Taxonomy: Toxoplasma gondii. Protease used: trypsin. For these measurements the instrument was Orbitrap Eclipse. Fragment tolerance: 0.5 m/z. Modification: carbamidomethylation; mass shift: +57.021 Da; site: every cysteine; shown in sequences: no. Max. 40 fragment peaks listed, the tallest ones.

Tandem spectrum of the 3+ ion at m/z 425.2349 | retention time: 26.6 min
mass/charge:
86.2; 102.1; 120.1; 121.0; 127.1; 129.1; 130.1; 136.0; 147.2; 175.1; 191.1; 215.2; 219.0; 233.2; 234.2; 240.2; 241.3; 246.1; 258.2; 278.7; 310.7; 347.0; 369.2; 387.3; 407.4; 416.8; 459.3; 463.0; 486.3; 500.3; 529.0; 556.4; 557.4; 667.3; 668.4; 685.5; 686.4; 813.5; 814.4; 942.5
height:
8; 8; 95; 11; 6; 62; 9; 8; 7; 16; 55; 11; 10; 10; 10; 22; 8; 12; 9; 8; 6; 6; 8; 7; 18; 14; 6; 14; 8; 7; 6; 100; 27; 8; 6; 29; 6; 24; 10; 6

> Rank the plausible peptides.
1. AFLEKEPNVAR | 0.99

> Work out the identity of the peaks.
L/I immonium (86.2), F immonium (120.1), y1 (175.1), a2 (191.1), b2 (219.0), y2 (246.1), y5++ (278.7), y7++ (407.4), y4 (459.3), y8-H2O++ (463.0), y5 (556.4), y5 isotope (557.4), y6-H2O (667.3), y6 (685.5), y6 isotope (686.4), y7 (813.5), y7 isotope (814.4), y8 (942.5)

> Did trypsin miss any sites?
1 altogether: after K5.